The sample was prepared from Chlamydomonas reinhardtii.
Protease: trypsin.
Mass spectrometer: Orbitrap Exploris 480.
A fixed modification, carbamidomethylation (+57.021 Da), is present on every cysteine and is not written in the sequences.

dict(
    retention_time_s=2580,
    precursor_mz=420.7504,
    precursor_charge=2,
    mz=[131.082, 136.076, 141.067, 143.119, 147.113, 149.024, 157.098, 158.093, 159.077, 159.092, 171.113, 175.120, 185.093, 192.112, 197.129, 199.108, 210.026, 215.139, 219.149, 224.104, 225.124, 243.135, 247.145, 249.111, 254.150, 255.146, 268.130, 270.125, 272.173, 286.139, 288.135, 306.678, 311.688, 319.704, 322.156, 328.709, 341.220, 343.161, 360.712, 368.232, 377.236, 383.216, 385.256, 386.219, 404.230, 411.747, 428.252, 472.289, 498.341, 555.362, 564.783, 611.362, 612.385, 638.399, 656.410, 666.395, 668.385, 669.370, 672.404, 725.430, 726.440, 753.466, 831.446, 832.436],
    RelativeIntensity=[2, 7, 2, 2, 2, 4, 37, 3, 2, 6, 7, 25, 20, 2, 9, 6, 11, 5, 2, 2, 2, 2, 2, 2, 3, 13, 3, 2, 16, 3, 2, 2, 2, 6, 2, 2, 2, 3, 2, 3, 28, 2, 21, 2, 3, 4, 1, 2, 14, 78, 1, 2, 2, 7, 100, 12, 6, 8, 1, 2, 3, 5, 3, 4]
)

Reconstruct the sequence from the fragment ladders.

At charge 2+, a precursor m/z of 420.7504 gives a neutral mass of 839.486 Da.

Series: y; read from: C-terminus; start: water plus a proton (19.018):
y1 175.120: +156.102 = R
y2 272.173: +97.053 = P
y3 385.256: +113.083 = L/I
y4 498.341: +113.085 = L/I
y5 555.362: +57.021 = G
y6 656.410: +101.048 = T
y7 753.466: +97.056 = P
Taking the last y ion from MH+ leaves 87.03 = S

Starting from a proton (1.007), the b series reads from the N-terminus:
b2 185.093: +184.086 = a gap, perhaps P + S
b3 286.139: +101.046 = T
b4 343.161: +57.022 = G

The peptide SPTGLLPR is the match, with a theoretical mass of 839.487 Da. Caveat: nothing in these steps tells L from I.

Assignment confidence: 0.99
Peaks accounted for: y6 at 656.410, y5 at 555.362, a2 at 157.098, y7++ at 377.236, y1 at 175.120, y3 at 385.256, b2 at 185.093, y2 at 272.173, y4 at 498.341, y2-NH3 at 255.146, int GL at 171.113, y6-H2O at 638.399, y6-H2O++ at 319.704, int PT at 199.108, y7 at 753.466, precursor-H2O++ at 411.747, b3 at 286.139, y1-NH3 at 158.093, b4 at 343.161, b3-H2O at 268.130, y3-NH3 at 368.232, int TG-H2O at 141.067, int TG at 159.077, y6++ at 328.709, int GL-CO at 143.119, int TG-CO at 131.082